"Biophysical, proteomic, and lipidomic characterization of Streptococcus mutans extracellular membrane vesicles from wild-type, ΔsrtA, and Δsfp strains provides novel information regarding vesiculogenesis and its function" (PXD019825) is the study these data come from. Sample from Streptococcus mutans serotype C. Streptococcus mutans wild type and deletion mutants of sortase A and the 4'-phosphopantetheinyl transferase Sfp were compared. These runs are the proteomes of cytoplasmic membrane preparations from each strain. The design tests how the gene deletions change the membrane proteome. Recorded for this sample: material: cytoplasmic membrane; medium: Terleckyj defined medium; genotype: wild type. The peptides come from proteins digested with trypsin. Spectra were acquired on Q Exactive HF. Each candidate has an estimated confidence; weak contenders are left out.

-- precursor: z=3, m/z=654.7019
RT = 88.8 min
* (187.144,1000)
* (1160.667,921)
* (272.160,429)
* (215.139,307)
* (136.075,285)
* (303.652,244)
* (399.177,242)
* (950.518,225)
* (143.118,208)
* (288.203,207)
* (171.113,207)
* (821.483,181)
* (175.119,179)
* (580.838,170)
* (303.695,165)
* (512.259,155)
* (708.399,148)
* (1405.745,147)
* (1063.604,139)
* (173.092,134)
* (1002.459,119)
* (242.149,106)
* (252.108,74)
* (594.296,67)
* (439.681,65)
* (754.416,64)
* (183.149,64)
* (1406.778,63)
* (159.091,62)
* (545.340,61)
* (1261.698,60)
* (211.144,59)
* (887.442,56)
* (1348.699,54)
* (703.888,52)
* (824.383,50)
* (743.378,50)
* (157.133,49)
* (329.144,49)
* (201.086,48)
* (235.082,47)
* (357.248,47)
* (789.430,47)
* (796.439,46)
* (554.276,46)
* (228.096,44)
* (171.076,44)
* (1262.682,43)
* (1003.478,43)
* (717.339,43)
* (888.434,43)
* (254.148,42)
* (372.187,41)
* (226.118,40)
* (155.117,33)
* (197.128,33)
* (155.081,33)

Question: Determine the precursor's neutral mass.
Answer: 1961.084 Da, found by subtracting 1.00728 from the m/z and multiplying the difference by 3.

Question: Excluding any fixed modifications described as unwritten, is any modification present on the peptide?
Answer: No reportable modification.

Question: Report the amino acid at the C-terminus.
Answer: Arginine (R).

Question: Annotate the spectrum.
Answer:
ion	m/z
a_2	187.144
y_9	1160.667
b_3	272.160
b_2	215.139
immonium Y	136.075
y_7	950.518
int(LG-CO)	143.118
y_2	288.203
int(LG)	171.113
y_6	821.483
y_1	175.119
y_9 2+	580.838
y_5	708.399
y_12	1405.745
y_8	1063.604
int(AT)	173.092
int(GLA)	242.149
int(PL-CO)	183.149
y_4	545.340
y_10	1261.698
int(PL)	211.144
y_14 2+	789.430
b_3-H2O	254.148
b_2-H2O	197.128
int(AT-H2O)	155.081

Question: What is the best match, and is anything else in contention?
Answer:
1. TLGLATGSTPLELYKEIR, probability 99%

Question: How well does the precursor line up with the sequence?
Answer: The calculated m/z equals 654.7017; accordingly, the error equals +0.3 ppm.

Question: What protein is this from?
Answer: Glucosamine-6-phosphate deaminase (nagB, Q8DV70), residues 30 to 47.

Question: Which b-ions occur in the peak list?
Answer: b2 and b3.